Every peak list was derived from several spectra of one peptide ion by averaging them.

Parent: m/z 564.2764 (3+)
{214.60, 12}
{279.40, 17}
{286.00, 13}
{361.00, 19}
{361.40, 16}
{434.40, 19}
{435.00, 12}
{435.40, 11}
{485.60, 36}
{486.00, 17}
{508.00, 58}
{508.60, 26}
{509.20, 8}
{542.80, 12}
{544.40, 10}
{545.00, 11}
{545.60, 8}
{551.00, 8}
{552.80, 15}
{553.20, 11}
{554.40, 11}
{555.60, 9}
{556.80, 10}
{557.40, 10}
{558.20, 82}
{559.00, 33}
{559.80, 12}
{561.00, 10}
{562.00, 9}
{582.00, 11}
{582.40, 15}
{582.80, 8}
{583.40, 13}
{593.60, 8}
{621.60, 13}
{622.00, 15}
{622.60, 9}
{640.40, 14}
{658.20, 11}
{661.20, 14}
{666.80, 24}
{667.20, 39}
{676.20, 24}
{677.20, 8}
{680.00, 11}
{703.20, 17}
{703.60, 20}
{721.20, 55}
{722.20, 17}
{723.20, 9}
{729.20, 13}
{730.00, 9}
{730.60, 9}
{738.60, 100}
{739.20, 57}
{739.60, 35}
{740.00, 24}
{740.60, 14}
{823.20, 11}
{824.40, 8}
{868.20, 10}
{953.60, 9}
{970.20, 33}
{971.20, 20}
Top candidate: TLAYGGIFM(ox)YPANEK
Posterior probability: 0.99
Ion assignments:
y5+	558.20
y6+	721.20
y7+	868.20
y8++	508.00
y11++	622.00
y13++	738.60
b3+	286.00
b7+	676.20
b8+	823.20
b9+	970.20
b9++	485.60
y12++ or y6-H2O+	703.20
b7+ 13C	677.20
y6+ 13C	722.20
b9+ 13C	971.20

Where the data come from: The sample was obtained from Danio rerio. Dissociation method: CID. Fragment m/z values are accurate only to about 0.5.